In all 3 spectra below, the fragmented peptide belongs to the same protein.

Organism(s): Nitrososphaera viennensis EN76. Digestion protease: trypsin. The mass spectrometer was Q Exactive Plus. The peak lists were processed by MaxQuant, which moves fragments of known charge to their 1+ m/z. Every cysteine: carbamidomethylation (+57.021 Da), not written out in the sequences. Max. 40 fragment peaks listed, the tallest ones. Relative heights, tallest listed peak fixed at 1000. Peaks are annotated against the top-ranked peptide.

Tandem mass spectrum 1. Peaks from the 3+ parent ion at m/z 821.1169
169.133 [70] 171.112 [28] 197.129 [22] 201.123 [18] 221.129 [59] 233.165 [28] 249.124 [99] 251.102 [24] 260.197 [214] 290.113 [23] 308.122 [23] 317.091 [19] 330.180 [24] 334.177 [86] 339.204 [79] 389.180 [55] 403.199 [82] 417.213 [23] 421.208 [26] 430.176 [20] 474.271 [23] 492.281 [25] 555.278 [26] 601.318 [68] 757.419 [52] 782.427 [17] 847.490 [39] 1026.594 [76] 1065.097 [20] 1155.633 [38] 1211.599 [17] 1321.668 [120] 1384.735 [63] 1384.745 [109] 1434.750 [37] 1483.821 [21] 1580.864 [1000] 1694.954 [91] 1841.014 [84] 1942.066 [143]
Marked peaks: y2 260.197, y5 601.318, y6 757.419, y9 1026.594, y10 1155.633, y12 1384.745, y13 1483.821, y14 1580.864, y16 1841.014, y17 1942.066, b2 171.112, b3 334.177, b4 421.208, y14-NH3++ 782.427, b4-H2O 403.199, PV-CO internal 169.133, PV internal 197.129, VT internal 201.123, TF-CO internal 221.129, TF internal 249.124, YS internal 251.102, GYS-H2O internal 290.113, GYS internal 308.122, PVTQE internal 555.278
Top hit: LGYSVTFLPVTQEGLVRPEDLK
How sure: 99%

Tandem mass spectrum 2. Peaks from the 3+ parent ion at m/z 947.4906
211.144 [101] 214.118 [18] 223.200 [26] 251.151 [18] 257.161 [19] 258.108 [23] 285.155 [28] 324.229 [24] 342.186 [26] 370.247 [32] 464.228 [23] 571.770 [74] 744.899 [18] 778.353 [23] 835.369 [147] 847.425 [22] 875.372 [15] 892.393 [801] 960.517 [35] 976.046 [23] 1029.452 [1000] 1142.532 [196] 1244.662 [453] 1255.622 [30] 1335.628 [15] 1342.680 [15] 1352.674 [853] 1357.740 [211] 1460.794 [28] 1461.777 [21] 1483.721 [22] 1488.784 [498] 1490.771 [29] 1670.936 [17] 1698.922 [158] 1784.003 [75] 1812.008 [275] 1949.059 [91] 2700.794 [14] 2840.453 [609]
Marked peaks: y4 464.228, y7 778.353, y8 835.369, y9 892.393, y10 1029.452, y11 1142.532, y11++ 571.770, y12 1255.622, y13 1352.674, y14 1483.721, y25++ 1342.680, b3 214.118, b4 285.155, b12 1244.662, b13 1357.740, b14 1488.784, b14++ 744.899, b16 1698.922, b17 1812.008, b18 1949.059, y9-NH3 875.372, a4 257.161, a14 1460.794, a16 1670.936, a17 1784.003, p 2840.453, PI internal 211.144, IH internal 251.151, QE internal 258.108, PII internal 324.229, IMP internal 342.186
Top hit: GVGALYIRDGLEIMPIIHGGGQESAMR
How sure: 99%

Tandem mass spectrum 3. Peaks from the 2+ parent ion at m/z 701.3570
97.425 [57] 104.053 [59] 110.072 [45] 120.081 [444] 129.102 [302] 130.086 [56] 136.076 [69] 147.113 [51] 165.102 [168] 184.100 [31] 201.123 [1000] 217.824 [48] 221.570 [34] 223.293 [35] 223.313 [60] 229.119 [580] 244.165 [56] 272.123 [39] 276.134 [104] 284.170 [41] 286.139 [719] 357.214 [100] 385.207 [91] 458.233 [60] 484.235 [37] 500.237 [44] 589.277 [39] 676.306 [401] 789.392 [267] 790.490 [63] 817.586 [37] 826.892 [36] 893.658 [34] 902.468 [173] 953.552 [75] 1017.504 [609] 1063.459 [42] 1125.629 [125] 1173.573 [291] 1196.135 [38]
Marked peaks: y1 147.113, y2 284.170, y4 458.233, y5 589.277, y6 676.306, y7 789.392, y8 902.468, y9 1017.504, b2 229.119, b3 286.139, b4 385.207, b5 500.237, y1-H2O 129.102, y1-NH3 130.086, a2 201.123, a4 357.214, GVD internal 272.123, immonium M 104.053, immonium H 110.072
Top hit: DLGVDLLSMSSHK
How sure: 99%

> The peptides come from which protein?
cysteine desulfurase (iscS, A0A060HK03).

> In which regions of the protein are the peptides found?
LGYSVTFLPVTQEGLVRPEDLK (119-140), DLGVDLLSMSSHK (196-208), GVGALYIRDGLEIMPIIHGGGQESAMR (214-240).

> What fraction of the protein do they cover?
62 of 395 residues; coverage 16%.